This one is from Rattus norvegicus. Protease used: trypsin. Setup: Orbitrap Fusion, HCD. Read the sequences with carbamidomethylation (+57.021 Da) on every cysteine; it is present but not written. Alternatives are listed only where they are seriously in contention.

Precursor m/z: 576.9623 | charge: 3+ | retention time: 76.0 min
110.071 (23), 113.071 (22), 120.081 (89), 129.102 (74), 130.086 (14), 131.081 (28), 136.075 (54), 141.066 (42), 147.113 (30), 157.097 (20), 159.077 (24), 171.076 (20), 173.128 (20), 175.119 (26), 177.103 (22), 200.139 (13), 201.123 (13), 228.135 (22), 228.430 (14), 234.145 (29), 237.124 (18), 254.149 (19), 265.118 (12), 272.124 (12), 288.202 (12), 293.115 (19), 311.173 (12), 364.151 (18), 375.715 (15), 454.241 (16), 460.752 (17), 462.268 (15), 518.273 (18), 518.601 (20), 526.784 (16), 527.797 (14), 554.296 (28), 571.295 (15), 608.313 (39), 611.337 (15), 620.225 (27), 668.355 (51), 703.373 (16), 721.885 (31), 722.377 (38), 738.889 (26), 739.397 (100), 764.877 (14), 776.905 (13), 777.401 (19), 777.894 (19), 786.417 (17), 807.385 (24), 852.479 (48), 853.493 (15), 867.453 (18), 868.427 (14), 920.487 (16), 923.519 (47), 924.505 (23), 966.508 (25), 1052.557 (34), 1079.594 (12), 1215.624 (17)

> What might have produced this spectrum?
1. GTQGGLYEAIAGHWIR	secure

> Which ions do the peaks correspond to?
- y1 +R, 175.119
- y2 +I, 288.202
- y4 +HW, 611.337
- y5 +G, 668.355
- y6 +A, 739.397
- y7 +I, 852.479
- y8 +A, 923.519
- y8++, 462.268
- y9 +E, 1052.557
- y9++, 526.784
- y10 +Y, 1215.624
- y10++, 608.313
- y13++ +GGL, 721.885
- b2 +GT, 159.077
- b15++, 777.894
- y6-NH3, 722.377
- y9-NH3++, 518.273
- y14-H2O++, 776.905
- y14-NH3++, 777.401
- b2-H2O, 141.066
- a2, 131.081
- precursor-NH3+++, 571.295
- GGL internal, 228.135
- YE-CO internal, 265.118
- YE internal, 293.115
- YEA internal, 364.151
- immonium H, 110.071
- immonium Y, 136.075

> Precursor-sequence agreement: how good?
The calculated m/z comes out at 576.9654, for an error of -5.4 ppm.

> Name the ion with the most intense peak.
It is y6 at m/z 739.397: the last 6 residues (AGHWIR), charge 1+.

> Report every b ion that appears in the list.
b2 and b15.